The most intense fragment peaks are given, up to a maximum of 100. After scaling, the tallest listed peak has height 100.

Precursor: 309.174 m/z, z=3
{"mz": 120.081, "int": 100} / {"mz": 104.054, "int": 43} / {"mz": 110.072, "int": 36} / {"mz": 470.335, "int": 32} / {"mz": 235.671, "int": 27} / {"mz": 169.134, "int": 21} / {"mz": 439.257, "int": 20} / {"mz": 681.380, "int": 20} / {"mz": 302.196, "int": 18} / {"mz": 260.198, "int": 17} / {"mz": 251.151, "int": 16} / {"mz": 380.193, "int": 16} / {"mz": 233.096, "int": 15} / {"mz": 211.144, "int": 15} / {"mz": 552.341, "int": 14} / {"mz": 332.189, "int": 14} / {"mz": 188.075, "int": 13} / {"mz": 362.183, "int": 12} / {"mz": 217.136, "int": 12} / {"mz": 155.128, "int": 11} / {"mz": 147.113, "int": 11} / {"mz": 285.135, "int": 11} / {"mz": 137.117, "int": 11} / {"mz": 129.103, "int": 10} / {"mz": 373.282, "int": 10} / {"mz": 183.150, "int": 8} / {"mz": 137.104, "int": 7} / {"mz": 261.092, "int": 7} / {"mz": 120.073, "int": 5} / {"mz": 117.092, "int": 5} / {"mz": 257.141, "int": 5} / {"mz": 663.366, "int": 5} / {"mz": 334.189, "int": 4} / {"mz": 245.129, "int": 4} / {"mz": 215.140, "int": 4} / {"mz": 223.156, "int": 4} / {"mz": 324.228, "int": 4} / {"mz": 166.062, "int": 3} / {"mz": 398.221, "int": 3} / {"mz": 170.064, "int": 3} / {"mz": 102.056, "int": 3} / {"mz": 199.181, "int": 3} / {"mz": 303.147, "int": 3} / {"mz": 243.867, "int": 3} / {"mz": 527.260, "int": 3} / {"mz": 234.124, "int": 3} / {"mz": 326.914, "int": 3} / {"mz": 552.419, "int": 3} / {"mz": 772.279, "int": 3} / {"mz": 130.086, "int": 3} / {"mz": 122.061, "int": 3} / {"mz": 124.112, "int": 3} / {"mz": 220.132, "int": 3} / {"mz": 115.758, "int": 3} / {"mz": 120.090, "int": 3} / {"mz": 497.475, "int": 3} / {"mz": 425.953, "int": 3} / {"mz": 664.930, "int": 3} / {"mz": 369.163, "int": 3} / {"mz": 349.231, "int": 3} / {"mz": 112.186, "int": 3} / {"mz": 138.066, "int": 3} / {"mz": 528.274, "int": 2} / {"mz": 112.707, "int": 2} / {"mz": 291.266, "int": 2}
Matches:
- LMELHFK[+8.0142] (confident)
Calculated mass: 924.4983 Da
Bond coverage: 5 of 6
From protein: Beta-catenin-like protein 1 (CTNNBL1, Q8WYA6)
Protein's organism: Homo sapiens
Residues the ladder does not order: L1-M2
Matched peaks:
155.13,y1
302.20,y2
439.26,y3
220.13,y3^2+
552.34,y4
681.38,y5
245.13,b2
137.12,y1-H2O
663.37,y5-H2O
332.19,y5-H2O^2+
217.14,a2
223.16,int LH-CO
233.10,int ME-CO
251.15,int LH
257.14,int HF-CO
261.09,int ME
285.14,int HF
362.18,int ELH-H2O
380.19,int ELH
398.22,int LHF
527.26,int ELHF
102.06,immonium E
104.05,immonium M
110.07,immonium H
120.08,immonium F

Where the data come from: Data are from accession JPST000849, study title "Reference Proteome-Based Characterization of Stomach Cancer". Sampled organism(s): Homo sapiens. The sample: strain: SNU-16; material: cells; health: stomach cancer; fraction: fraction 6. The proteins underwent trypsin digestion. Which instrument and fragmentation? Q Exactive and HCD.